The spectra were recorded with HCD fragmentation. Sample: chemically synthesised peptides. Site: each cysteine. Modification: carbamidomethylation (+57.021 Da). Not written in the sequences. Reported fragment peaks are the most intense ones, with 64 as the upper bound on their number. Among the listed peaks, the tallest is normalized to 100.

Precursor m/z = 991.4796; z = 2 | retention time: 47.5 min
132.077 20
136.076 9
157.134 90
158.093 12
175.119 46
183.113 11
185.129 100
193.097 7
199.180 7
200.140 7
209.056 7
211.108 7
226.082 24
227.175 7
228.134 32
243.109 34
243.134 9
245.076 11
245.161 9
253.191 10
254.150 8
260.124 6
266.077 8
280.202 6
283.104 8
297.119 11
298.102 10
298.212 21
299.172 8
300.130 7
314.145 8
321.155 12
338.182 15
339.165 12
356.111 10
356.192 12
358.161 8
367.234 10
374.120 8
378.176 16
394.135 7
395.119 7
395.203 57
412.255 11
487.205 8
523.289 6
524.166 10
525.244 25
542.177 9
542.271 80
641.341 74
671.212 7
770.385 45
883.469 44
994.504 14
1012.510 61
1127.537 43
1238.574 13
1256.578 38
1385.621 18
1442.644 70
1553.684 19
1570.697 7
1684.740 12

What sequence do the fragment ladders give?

The neutral mass of the precursor (m/z 991.4796, 2+) is 1980.945 Da.

The y series goes from the C-terminus, and its starting value is water plus a proton (19.018):
y1 175.119: +156.101 = R
y2 338.182: +163.063 = Y
y3 395.203: +57.021 = G
y4 542.271: +147.068 = F
y5 641.341: +99.070 = V
y6 770.385: +129.044 = E
y7 883.469: +113.084 = L/I
y8 1012.510: +129.041 = E
y9 1127.537: +115.027 = D
y10 1256.578: +129.041 = E
y11 1385.621: +129.043 = E
y12 1442.644: +57.023 = G
y13 1570.697: +128.053 = Q
y14 1684.740: +114.043 = N
Last y ion to MH+: 297.21 = residues not identified by this step

b series | from N-terminus | start H+ (1.007):
b2 185.129: +184.122 = a gap (could be A + L/I, in either order)
b3 298.212: +113.083 = L/I
b4 412.255: +114.043 = N

Reading, N- to C-terminus: <184.122>LNQGEEDELEVFGYR (unresolved stretches are given as masses). Mass does not tell L from I, so L stands for either.

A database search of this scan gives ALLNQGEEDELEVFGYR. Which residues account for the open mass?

184.122 Da is AL, whose residues add up to 184.121.
The peptide's calculated mass is 1980.943 Da.

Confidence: 99%
Interpreted peaks: [(185.129, "b2"), (157.134, "a2"), (542.271, "y4"), (641.341, "y5"), (1442.644, "y12"), (1012.510, "y8"), (395.203, "y3"), (175.119, "y1"), (770.385, "y6"), (883.469, "y7"), (1127.537, "y9"), (1256.578, "y10"), (243.109, "NQ internal"), (228.134, "LN internal"), (525.244, "y4-NH3"), (298.212, "b3"), (1553.684, "y13-NH3"), (1385.621, "y11"), (378.176, "y3-NH3"), (338.182, "y2"), (994.504, "y8-H2O"), (1238.574, "y10-H2O"), (356.192, "LNQ internal"), (321.155, "y2-NH3"), (158.093, "y1-NH3"), (1684.740, "y14"), (412.255, "b4"), (245.076, "ED internal"), (356.111, "EED-H2O internal"), (243.134, "EL internal"), (136.076, "Y immonium"), (358.161, "DEL internal"), (487.205, "EDEL internal"), (374.120, "EED internal"), (300.130, "NQG internal"), (199.180, "LL-CO internal"), (200.140, "LN-CO internal"), (1570.697, "y13"), (227.175, "LL internal"), (523.289, "b5-NH3"), (280.202, "b3-H2O")]